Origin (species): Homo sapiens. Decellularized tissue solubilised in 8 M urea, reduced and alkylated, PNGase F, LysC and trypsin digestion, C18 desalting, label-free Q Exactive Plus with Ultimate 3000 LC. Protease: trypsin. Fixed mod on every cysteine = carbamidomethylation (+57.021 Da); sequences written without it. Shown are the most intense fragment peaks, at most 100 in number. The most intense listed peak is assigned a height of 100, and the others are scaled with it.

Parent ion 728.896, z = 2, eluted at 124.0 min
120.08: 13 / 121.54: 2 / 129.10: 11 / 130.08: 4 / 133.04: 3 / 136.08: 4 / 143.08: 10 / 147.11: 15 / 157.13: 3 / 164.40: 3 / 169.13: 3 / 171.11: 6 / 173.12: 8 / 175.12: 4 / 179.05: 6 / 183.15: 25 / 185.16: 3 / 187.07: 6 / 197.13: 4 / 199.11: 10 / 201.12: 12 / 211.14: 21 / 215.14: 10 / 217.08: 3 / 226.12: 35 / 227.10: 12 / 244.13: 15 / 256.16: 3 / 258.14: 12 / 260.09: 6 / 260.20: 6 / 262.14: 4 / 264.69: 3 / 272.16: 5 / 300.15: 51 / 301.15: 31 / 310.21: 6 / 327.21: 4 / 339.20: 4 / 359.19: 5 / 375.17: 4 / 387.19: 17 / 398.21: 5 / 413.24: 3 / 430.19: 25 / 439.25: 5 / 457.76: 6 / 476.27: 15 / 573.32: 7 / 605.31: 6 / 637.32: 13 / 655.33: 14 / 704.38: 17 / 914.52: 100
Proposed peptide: (+43.01)-SLGEIPIVESEIK (confidence 90%)
Molecular formula: C64H109N15O23
Monoisotopic mass: 1455.7821 Da
Matched intensity: 68%
Cleavages seen: 9 of 12
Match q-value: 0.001
Protein: Coatomer subunit beta (COPB1, P53618)
Organism: Homo sapiens
Order taken from the database: S1-L2, P6-I7, S10-E11
Annotation: 129.10 y1-H2O, 130.08 y1-NH3, 147.11 y1, 171.11 int(LG), 183.15 int(IP-CO), 187.07 int(GE), 211.14 int(IP), 217.08 int(ES), 226.12 b2-H2O, 244.13 b2, 260.20 y2, 300.15 int(LGE), 301.15 b3, 310.21 int(PIV), 413.24 int(LGEI), 430.19 b4, 439.25 int(PIVE), 457.76 y8 2+, 476.27 y4, 605.31 y5, 655.33 int(PIVESE), 704.38 y6, 914.52 y8